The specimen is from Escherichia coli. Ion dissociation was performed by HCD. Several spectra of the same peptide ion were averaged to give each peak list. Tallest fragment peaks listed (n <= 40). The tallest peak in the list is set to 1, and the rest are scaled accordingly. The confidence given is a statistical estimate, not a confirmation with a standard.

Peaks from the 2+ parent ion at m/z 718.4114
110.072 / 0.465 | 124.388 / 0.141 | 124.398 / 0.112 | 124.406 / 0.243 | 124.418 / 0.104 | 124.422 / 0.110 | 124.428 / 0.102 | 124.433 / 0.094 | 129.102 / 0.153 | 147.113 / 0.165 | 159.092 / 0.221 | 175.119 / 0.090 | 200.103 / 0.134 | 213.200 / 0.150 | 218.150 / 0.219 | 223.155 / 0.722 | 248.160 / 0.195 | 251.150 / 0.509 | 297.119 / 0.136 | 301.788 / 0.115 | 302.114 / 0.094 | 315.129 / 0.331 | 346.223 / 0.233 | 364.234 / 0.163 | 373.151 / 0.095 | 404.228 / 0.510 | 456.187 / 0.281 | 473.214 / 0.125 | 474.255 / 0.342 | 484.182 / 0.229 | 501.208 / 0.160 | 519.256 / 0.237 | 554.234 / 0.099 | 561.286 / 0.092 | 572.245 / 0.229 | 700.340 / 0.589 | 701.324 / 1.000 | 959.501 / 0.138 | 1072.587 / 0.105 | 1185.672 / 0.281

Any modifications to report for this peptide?
Yes, it bears methylation on S12.

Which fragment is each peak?
y1 +K	147.113
y2 +S(me)	248.160
y4 +PE	474.255
y5 +S	561.286
y9	959.501
y10 +I	1072.587
y11 +L	1185.672
b2 +HI	251.150
b3 +L	364.234
y1-H2O	129.102
b3-H2O	346.223
a2	223.155
immonium H	110.072

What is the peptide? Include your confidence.
HILIAVDLSPES(me)K
Match confidence: 99%

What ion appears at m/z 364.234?
The annotation at m/z 364.234 is b3, which stands for the first 3 residues (HIL), charge 1+.

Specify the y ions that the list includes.
y1, y2, y4, y5, y9, y10 and y11.